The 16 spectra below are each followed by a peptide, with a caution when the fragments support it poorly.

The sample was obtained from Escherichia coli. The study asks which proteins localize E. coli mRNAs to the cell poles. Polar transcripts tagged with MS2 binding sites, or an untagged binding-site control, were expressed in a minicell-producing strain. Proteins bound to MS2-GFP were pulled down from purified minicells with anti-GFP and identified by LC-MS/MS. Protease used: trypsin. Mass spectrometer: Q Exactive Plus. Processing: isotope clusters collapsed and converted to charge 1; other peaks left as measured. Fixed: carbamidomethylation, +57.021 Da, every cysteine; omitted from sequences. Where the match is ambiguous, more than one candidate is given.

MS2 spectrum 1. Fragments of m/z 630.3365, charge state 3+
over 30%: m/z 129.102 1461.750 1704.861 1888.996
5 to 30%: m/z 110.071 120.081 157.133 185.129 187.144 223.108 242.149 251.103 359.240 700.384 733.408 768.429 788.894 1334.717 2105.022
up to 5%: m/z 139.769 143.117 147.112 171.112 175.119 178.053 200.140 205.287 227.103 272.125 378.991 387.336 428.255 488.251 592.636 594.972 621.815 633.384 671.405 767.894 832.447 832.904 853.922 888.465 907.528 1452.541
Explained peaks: y1 +R = 175.119, y3 +IA = 359.240, y6 +MKD = 733.408, y12 = 1461.750, y13^2 +D = 788.894, y14 +K = 1704.861, y15^2 +A = 888.465, b2 +IA = 185.129, b4 +KD = 428.255, a2 = 157.133, prec = 1888.996, int AK = 200.140, int PE = 227.103, int IMKD = 488.251, imm. F = 120.081
Best candidate: IAKDPEFQNIMKDIAR (90%)

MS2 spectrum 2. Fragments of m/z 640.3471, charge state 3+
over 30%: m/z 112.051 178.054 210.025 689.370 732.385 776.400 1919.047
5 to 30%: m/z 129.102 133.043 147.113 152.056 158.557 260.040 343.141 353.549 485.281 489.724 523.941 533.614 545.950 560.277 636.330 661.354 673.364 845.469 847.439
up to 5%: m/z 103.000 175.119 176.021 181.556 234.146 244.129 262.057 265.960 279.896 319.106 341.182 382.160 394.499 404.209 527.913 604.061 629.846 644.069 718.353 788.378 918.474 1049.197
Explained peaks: y1 +K = 147.113, y2 +S = 234.146, y7 = 661.354, y8 +A = 732.385, y9 +I = 845.469, b6 = 718.353, b11^2 = 629.846, y1-H2O = 129.102
Best candidate: M[Oxidation]NKSQLIDKIAAGADISK (90%)

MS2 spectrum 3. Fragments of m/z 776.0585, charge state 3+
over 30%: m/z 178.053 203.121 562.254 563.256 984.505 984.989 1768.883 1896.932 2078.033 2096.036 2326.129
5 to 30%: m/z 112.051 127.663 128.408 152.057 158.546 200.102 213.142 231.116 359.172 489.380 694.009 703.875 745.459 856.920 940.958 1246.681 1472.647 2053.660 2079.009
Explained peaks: y16 = 1768.883, y17 +Q = 1896.932, y18^2 +A = 984.505, y19 +Q = 2096.036, b2 +VM = 231.116, b3 +Q = 359.172, y19-H2O = 2078.033, y19-NH3 = 2079.009, a2 = 203.121, int QA = 200.102
Best candidate: VMQAQGSQLTNKYAEGYPGKR (60%)

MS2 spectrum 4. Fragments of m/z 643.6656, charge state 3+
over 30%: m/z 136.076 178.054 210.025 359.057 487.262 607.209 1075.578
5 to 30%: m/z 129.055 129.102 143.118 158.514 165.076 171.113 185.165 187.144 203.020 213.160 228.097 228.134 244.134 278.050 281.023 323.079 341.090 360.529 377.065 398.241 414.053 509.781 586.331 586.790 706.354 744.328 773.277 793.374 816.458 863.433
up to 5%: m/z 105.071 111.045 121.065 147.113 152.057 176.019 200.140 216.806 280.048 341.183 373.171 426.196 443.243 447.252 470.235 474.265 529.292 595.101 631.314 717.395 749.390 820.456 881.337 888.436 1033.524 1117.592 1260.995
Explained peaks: y4 = 487.262, y4^2 = 244.134, y5 +V = 586.331, y6 +Y = 749.390, y7 +N = 863.433, y9 +GL = 1033.524, b4 = 341.183, y4-NH3 = 470.235, int AVIN = 398.241, imm. Y = 136.076
Best candidate: ATPAVINNDGLNYVPTNR (90%)

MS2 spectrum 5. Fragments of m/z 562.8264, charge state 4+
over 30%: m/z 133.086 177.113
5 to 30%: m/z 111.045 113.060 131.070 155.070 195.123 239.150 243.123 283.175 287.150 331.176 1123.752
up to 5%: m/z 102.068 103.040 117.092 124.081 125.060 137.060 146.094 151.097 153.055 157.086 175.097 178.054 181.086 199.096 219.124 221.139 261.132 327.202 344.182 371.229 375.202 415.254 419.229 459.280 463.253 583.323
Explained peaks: b4 = 371.229
Best candidate: TIGVISHVEAMKERIPVQIK (60%)

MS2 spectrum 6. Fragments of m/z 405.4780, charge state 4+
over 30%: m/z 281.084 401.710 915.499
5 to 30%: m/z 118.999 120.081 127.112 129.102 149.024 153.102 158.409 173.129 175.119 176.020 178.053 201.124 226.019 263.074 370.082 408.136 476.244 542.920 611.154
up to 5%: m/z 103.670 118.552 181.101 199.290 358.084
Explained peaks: y1 +R = 175.119, y7^2 = 401.710, y8 +I = 915.499, imm. F = 120.081
Best candidate: KIDFSLISSERAPR (60%)

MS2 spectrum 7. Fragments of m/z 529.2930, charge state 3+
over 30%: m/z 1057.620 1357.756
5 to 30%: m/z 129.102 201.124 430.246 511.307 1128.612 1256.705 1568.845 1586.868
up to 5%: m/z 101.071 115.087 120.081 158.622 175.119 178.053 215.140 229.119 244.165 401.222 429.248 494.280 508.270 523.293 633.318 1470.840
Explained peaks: y1 +R = 175.119, y9^2 = 508.270, y10 +I = 1128.612, y11 +K = 1256.705, y12 +T = 1357.756, y13 +L = 1470.840, b2 +DL = 229.119, a2 = 201.124, prec-H2O^3 = 523.293, imm. Q = 101.071
Best candidate: DLTKIVRGEAEQAR (90%)

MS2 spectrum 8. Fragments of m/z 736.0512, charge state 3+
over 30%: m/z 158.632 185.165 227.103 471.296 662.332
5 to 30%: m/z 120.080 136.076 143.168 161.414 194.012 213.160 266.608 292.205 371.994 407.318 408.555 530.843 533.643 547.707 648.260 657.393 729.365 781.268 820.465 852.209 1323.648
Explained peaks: y5 = 471.296, y7 +SV = 657.393, y8 +Y = 820.465, y12 = 1323.648, y12^2 = 662.332, imm. Y = 136.076
Best candidate: QADGVVIVTPEYNYSVPGGLK (60%)

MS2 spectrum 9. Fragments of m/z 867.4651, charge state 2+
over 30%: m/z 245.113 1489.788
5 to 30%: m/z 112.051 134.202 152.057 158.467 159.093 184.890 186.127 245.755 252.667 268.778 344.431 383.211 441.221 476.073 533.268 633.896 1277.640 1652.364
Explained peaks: y2 +PE = 245.113, b13 = 1277.640, b15 +IV = 1489.788, imm. W = 159.093
Best candidate: LVPAGTGHATVSWIVPE (60%)

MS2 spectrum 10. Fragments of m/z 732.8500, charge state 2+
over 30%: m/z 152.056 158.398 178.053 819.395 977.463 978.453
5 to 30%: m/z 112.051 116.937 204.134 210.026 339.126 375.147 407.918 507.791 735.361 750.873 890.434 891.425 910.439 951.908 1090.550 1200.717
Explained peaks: y8 = 819.395, y9 +A = 890.434, y10 +S = 977.463, y11 +I = 1090.550, b4 = 375.147
Best candidate: GTSEISAGNADLSSR (90%)

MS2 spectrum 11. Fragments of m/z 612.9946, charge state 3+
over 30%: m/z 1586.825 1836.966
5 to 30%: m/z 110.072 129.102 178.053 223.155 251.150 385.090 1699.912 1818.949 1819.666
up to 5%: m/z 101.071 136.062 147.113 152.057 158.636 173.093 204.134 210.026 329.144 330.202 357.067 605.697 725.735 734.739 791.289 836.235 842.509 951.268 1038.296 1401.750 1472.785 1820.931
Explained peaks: y5^2 = 330.202, y12 = 1401.750, y13 +A = 1472.785, y14 +N = 1586.825, y15 +L = 1699.912, b2 +HL = 251.150, a2 = 223.155, prec = 1836.966, imm. H = 110.072
Best candidate: HLNATIINEGDINTRR (90%)

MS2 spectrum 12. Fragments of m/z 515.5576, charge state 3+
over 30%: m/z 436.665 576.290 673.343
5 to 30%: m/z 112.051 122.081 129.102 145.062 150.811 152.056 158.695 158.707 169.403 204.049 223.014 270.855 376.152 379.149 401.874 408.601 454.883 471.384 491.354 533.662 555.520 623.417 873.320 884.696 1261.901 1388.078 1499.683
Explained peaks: y5 = 576.290, y6 +P = 673.343, b6^2 = 379.149, b7^2 +D = 436.665
Best candidate: DCKHDTDPGCAIR (90%)

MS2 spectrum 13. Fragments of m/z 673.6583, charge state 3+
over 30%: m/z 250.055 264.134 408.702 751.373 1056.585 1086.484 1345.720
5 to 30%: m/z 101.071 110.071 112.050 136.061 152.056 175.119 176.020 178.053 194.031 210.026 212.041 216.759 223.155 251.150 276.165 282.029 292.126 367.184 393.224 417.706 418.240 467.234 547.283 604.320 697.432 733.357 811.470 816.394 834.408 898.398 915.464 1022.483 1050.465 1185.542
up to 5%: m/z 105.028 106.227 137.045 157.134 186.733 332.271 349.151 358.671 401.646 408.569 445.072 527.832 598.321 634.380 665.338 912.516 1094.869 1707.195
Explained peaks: y1 +R = 175.119, y2 +T = 276.165, y4 +AA = 418.240, y5 +E = 547.283, y7 +GF = 751.373, y8 +M[Oxidation] = 898.398, y10 +ST = 1086.484, y11 +V = 1185.542, b2 +HI = 251.150, b4 +AA = 393.224, b6 +PN = 604.320, b7 +E = 733.357, b7^2 = 367.184, b8 +T = 834.408, b8^2 = 417.706, b9^2 +V = 467.234, y10-CH4SO = 1022.483, b7-NH3^2 = 358.671, b8-H2O = 816.394, b8-H2O^2 = 408.702, b9-H2O = 915.464, a2 = 223.155, imm. H = 110.071
Best candidate: HIAAPNETVSTM[Oxidation]GFEAATR (99%)

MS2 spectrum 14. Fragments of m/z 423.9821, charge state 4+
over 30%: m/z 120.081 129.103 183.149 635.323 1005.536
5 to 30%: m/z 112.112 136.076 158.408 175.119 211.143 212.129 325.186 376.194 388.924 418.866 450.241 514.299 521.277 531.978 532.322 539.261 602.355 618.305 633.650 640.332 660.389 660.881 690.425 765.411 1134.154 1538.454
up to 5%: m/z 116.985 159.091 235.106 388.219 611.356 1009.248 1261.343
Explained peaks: y1 +R = 175.119, y3 +SN = 376.194, y4 +Y = 539.261, y6 +LI = 765.411, y11^2 = 640.332, y5-NH3 = 635.323, imm. Y = 136.076, imm. W = 159.091
Best candidate: VWKGDDVKLIYSNR (90%)

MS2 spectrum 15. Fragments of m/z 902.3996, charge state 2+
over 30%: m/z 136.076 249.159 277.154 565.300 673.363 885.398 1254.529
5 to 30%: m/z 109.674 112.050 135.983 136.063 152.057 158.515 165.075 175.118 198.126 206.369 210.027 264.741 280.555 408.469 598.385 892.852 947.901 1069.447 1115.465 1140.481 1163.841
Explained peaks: y5 = 565.300, y9 = 1069.447, y10 +A = 1140.481, y11 +N = 1254.529, b2 +YL = 277.154, a2 = 249.159, imm. Y = 136.076
Best candidate: YLLCNADEMEPGTYK (90%)

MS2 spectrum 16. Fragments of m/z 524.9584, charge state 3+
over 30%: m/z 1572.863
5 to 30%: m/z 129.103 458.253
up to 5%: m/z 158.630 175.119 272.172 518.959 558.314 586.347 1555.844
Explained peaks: y1 +R = 175.119, y3 +PW = 458.253, y4 +K = 586.347, b11^2 = 558.314, prec-H2O^3 = 518.959, prec = 1572.863
Best candidate: TRAEVTGSGKKPWR (60%)